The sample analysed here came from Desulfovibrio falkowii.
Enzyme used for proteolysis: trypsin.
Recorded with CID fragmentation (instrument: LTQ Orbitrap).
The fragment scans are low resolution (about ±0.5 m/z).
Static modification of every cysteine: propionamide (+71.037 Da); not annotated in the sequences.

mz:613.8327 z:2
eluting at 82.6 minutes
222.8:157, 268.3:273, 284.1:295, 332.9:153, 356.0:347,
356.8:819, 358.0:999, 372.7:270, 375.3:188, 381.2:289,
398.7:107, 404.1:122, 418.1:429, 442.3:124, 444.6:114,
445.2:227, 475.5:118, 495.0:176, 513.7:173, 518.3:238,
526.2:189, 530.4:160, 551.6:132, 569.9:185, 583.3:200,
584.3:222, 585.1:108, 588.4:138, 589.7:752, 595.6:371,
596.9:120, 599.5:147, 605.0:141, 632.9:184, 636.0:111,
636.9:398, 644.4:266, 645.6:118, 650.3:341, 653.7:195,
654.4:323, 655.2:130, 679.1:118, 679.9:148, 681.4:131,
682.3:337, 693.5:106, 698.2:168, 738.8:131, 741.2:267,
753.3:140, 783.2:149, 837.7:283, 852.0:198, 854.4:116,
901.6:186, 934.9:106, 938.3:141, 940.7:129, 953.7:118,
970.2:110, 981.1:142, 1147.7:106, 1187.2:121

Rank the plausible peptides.
(-17.03)-QLTEAGAVVEVK
Confidence in the match: highly likely, 95%

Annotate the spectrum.
375.3: y3; 526.2: b5; 583.3: b6; 605.0: parent-H2O++; 644.4: y6; 645.6: y6 isotope; 654.4: b7; 655.2: b7 isotope; 753.3: b8